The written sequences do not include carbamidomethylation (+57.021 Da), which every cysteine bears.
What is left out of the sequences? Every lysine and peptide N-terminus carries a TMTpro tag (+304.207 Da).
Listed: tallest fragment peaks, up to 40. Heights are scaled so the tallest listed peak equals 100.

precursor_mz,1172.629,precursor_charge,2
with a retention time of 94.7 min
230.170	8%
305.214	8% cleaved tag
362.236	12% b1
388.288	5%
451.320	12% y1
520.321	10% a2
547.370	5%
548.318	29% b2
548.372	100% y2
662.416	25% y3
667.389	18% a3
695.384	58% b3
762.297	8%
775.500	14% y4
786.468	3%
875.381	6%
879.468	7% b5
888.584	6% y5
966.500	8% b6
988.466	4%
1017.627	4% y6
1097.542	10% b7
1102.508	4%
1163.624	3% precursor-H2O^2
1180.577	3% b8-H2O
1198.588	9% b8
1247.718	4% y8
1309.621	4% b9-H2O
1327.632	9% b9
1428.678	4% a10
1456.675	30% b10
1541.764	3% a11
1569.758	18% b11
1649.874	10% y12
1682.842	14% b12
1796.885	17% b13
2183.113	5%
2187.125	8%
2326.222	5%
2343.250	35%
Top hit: GWFPSSMTEEILNPK 99%
Molecular formula: C95[13C]14H168N20[15N]4O30S
Calculated monoisotopic mass: 2343.2430 Da
Intensity explained: 82%
Backbone bonds with an ion: 13 of 14
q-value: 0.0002
Observed mass: 2343.243 Da
Stretches of unproven order: P4-S5

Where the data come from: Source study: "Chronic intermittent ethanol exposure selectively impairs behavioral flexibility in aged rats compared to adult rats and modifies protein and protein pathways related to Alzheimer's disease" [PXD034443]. Sample origin: Rattus norvegicus. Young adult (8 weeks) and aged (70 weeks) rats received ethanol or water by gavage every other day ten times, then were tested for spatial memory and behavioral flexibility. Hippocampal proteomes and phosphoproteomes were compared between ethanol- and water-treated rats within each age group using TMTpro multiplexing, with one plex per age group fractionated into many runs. Experimental condition: material: hippocampus; time: young adult (8 weeks old at start); tmt mix: ethanol gavage and water gavage rats; fraction: 10. Digested with trypsin. The measurements were made on Q Exactive HF.